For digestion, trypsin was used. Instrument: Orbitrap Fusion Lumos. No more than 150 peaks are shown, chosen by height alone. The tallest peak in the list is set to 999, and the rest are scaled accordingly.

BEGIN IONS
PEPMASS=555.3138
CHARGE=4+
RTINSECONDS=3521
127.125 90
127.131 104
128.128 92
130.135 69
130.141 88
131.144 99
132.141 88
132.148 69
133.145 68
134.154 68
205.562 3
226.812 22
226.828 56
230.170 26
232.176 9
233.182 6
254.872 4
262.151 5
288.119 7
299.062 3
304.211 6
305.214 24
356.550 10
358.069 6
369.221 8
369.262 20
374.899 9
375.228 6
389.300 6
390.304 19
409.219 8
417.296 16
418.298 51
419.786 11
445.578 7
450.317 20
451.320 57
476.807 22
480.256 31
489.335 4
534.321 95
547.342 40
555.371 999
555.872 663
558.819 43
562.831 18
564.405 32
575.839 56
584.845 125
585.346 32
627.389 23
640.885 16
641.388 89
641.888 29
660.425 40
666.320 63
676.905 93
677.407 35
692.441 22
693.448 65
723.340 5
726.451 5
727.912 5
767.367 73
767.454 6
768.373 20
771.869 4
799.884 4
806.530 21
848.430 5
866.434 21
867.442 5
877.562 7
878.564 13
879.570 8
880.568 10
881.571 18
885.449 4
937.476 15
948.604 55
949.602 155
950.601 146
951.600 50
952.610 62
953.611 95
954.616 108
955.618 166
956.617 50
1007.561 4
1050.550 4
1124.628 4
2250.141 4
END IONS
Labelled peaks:
262.151  y2 +SR
409.219  y3 +F
480.256  y4 +A
666.320  y6 +GE
767.367  y7 +T
866.434  y8 +V
937.476  y9 +A
1050.550  y10 +L
369.262  b1^2 +[TMTpro]-K[TMTpro]
419.786  b2^2 +T
952.610  b3 +N
476.807  b3^2
534.321  b4^2 +D
584.845  b5^2 +T
641.388  b6^2 +L
676.905  b7^2 +A
848.430  y8-H2O
575.839  b5-H2O^2
288.119  internal TGE
305.214  intact tag
127.125  reporter ion
127.131  reporter ion
128.128  reporter ion
130.135  reporter ion
130.141  reporter ion
131.144  reporter ion
132.141  reporter ion
132.148  reporter ion
133.145  reporter ion
134.154  reporter ion
585.346  b5^2 iso1
641.888  b6^2 iso1
677.407  b7^2 iso1
768.373  y7 iso1
867.442  y8 iso1
Top hit: [TMTpro]-K[TMTpro]TNDTLAVTGEAFSR - 99%
Calculated monoisotopic mass: 2217.2250 Da
Mass error: +0.5 ppm
Matched intensity: 35%
Backbone bonds with an ion: 12 of 14
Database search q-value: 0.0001
Measured neutral mass: 2217.226 Da
Order not shown by the fragments: G10-E11, S14-R15